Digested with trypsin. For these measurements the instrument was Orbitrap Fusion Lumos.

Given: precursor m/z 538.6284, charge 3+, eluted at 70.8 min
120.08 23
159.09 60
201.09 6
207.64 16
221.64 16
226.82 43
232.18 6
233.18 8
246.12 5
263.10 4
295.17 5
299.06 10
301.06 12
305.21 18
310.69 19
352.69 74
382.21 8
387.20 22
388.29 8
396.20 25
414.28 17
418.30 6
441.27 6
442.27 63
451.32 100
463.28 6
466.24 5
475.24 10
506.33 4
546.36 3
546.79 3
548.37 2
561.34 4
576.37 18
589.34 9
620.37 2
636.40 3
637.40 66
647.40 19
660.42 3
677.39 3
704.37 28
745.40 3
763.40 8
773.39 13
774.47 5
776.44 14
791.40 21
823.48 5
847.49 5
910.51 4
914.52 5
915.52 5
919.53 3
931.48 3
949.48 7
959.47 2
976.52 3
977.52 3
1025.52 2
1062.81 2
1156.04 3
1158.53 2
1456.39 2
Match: [TMTpro]-HFDSWWK[TMTpro]
ID confidence: 0.99
Runners-up: -
PTMs: a TMTpro tag on the N-terminus and a TMTpro tag on K7
Molecular formula: C66[13C]14H110N14[15N]4O17
Theoretical neutral mass: 1612.8647 Da
Precursor mass error: -0.8 ppm
Matched intensity: 69%
Backbone bonds with an ion: 6 of 6
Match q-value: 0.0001
Stretches of unproven order: none
Identified fragments: 451.32 -> y1, 637.40 -> y2, 823.48 -> y3, 910.51 -> y4, 442.27 -> b1, 221.64 -> b1^2+, 589.34 -> b2, 295.17 -> b2^2+, 704.37 -> b3, 352.69 -> b3^2+, 791.40 -> b4, 396.20 -> b4^2+, 620.37 -> y2-NH3, 310.69 -> y2-NH3^2+, 773.39 -> b4-H2O, 387.20 -> b4-H2O^2+, 959.47 -> b5-H2O, 414.28 -> a1, 561.34 -> a2, 763.40 -> a4, 263.10 -> int FD, 120.08 -> Imm-F, 159.09 -> Imm-W, 305.21 -> intact tag